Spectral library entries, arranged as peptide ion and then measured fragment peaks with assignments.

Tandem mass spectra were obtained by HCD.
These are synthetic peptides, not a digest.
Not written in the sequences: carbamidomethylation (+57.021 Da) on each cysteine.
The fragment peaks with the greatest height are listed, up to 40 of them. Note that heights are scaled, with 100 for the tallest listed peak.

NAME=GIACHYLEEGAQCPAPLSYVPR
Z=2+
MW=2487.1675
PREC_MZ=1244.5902
|| No. || ProductMz || intensity [%] || annotation ||
|| 1 || 147.384 || 13.9 ||  ||
|| 2 || 175.118 || 14.9 || y1 ||
|| 3 || 178.215 || 20.1 ||  ||
|| 4 || 210.136 || 13.4 ||  ||
|| 5 || 272.171 || 79.4 || y2 ||
|| 6 || 371.240 || 22.7 || y3 ||
|| 7 || 539.238 || 35.3 || b5 ||
|| 8 || 621.336 || 20.2 || y5 ||
|| 9 || 702.301 || 46.4 || b6 ||
|| 10 || 767.213 || 13.5 ||  ||
|| 11 || 815.386 || 45.9 || b7 ||
|| 12 || 831.471 || 60.3 || y7 ||
|| 13 || 944.425 || 48.2 || b8 ||
|| 14 || 999.565 || 54.1 || y9 ||
|| 15 || 1043.999 || 26.2 || y18++ ||
|| 16 || 1073.473 || 51.8 || b9 ||
|| 17 || 1124.018 || 19.6 || y19++ ||
|| 18 || 1159.593 || 59.2 || y10 ||
|| 19 || 1160.037 || 23.8 ||  ||
|| 20 || 1201.531 || 31.8 || b11 ||
|| 21 || 1214.081 || 16.1 ||  ||
|| 22 || 1215.552 || 13.5 ||  ||
|| 23 || 1223.077 || 14.8 ||  ||
|| 24 || 1226.513 || 13.3 ||  ||
|| 25 || 1235.042 || 14.4 ||  ||
|| 26 || 1235.589 || 100.0 || precursor-H2O++ ||
|| 27 || 1267.339 || 14.7 ||  ||
|| 28 || 1287.647 || 20.9 || y11 ||
|| 29 || 1329.585 || 36.8 || b12 ||
|| 30 || 1358.688 || 18.8 || y12 ||
|| 31 || 1387.561 || 16.4 ||  ||
|| 32 || 1415.701 || 58.8 || y13 ||
|| 33 || 1489.633 || 45.8 || b13 ||
|| 34 || 1490.618 || 23.6 ||  ||
|| 35 || 1544.754 || 34.1 || y14 ||
|| 36 || 1657.703 || 38.0 || b15 ||
|| 37 || 1673.796 || 31.7 || y15 ||
|| 38 || 1786.869 || 38.7 || y16 ||
|| 39 || 1826.691 || 15.0 ||  ||
|| 40 || 1949.940 || 26.0 || y17 ||
//
Posterior probability: 99%